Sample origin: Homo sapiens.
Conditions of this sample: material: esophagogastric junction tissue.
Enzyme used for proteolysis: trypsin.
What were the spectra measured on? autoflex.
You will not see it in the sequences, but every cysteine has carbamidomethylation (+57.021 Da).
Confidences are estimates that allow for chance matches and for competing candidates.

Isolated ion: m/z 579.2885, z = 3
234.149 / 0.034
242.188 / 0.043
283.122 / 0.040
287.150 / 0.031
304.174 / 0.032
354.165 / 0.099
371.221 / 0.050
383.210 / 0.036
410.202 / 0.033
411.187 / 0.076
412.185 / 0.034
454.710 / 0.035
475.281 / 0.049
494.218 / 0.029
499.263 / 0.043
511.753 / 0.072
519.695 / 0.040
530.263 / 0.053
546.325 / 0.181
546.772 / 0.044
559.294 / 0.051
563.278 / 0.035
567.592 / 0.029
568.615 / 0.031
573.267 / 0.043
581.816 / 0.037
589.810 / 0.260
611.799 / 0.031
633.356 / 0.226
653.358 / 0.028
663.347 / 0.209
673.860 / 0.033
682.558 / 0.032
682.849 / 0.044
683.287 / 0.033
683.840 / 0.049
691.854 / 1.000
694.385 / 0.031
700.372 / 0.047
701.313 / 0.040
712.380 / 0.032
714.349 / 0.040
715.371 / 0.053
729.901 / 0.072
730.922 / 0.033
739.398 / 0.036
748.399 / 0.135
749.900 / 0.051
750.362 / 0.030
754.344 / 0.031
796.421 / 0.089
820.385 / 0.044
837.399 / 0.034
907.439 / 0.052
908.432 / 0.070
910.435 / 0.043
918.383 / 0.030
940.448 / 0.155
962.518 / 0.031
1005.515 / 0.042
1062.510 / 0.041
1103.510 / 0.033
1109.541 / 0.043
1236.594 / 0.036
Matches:
- [Glu->pyro-Glu]-EELGFRPEYSASQLK, probability 75%
Peak assignments:
234.149 / 0.034 "unknown"
242.188 / 0.043 "y2-H2O"
283.122 / 0.040 "unknown"
287.150 / 0.031 "unknown"
304.174 / 0.032 "int(FR)"
354.165 / 0.099 "b3"
371.221 / 0.050 "unknown"
383.210 / 0.036 "unknown"
410.202 / 0.033 "unknown"
411.187 / 0.076 "b4"
412.185 / 0.034 "unknown"
454.710 / 0.035 "unknown"
475.281 / 0.049 "y4"
494.218 / 0.029 "unknown"
499.263 / 0.043 "y13 3+"
511.753 / 0.072 "y9 2+"
519.695 / 0.040 "unknown"
530.263 / 0.053 "unknown"
546.325 / 0.181 "y5"
546.772 / 0.044 "unknown"
559.294 / 0.051 "unknown"
563.278 / 0.035 "unknown"
567.592 / 0.029 "unknown"
568.615 / 0.031 "unknown"
573.267 / 0.043 "unknown"
581.816 / 0.037 "unknown"
589.810 / 0.260 "y10 2+"
611.799 / 0.031 "unknown"
633.356 / 0.226 "y6"
653.358 / 0.028 "unknown"
663.347 / 0.209 "y11 2+"
673.860 / 0.033 "unknown"
682.558 / 0.032 "unknown"
682.849 / 0.044 "y12-H2O 2+"
683.287 / 0.033 "unknown"
683.840 / 0.049 "unknown"
691.854 / 1.000 "y12 2+"
694.385 / 0.031 "unknown"
700.372 / 0.047 "unknown"
701.313 / 0.040 "unknown"
712.380 / 0.032 "unknown"
714.349 / 0.040 "b6"
715.371 / 0.053 "unknown"
729.901 / 0.072 "unknown"
730.922 / 0.033 "unknown"
739.398 / 0.036 "y13-H2O 2+"
748.399 / 0.135 "y13 2+"
749.900 / 0.051 "unknown"
750.362 / 0.030 "unknown"
754.344 / 0.031 "unknown"
796.421 / 0.089 "y7"
820.385 / 0.044 "unknown"
837.399 / 0.034 "unknown"
907.439 / 0.052 "y8-H2O"
908.432 / 0.070 "y8-NH3"
910.435 / 0.043 "unknown"
918.383 / 0.030 "unknown"
940.448 / 0.155 "b8"
962.518 / 0.031 "unknown"
1005.515 / 0.042 "unknown"
1062.510 / 0.041 "unknown"
1103.510 / 0.033 "b9"
1109.541 / 0.043 "unknown"
1236.594 / 0.036 "unknown"